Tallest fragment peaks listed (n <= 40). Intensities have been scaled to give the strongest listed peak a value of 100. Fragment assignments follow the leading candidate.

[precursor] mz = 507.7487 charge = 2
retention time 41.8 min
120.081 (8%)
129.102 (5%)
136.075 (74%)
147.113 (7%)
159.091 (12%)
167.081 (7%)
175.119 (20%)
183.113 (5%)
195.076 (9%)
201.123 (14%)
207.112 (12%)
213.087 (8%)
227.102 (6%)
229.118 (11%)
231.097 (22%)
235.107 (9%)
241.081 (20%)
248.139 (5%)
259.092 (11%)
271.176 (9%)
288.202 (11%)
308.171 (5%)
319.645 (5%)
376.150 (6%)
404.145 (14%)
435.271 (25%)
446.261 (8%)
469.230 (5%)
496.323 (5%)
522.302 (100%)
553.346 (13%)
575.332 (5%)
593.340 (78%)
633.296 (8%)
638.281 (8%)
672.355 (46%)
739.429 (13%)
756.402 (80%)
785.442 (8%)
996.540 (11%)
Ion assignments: 175.12 (y1+ +R), 288.20 (y2+ +I), 435.27 (y3+ +F), 522.30 (y4+ +S), 593.34 (y5+ +A), 756.40 (y6+ +Y), 259.09 (b2+ +EE), 271.18 (y2-NH3+), 575.33 (y5-H2O+), 241.08 (b2-H2O+), 404.15 (b3-H2O+), 231.10 (a2+), 207.11 (internal YA-CO), 235.11 (internal YA), 120.08 (immonium F), 136.08 (immonium Y)
ID: EEYASFIR
P(correct): 0.99
Modifications: none; Formula: C46H67N11O15; Calculated mass: 1013.4818 Da; Error: +1.0 ppm; Backbone bonds with an ion: 6 of 7; Protein's organism: Staphylococcus aureus; Observed mass: 1013.483 Da; Residues whose order the peaks leave open: none

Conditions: Species of origin: Staphylococcus aureus. The study asks how host-mediated stress (acidic pH, neutrophils, murine abscesses) and antibiotic treatment promote antibiotic-tolerant persisters in Staphylococcus aureus. Proteomics of insoluble protein fractions was used to link protein aggregation with dormancy and regrowth. Sample details: extract: insoluble protein fraction, trypsin digest. Digestion was done with trypsin. MS/MS acquired on Q Exactive.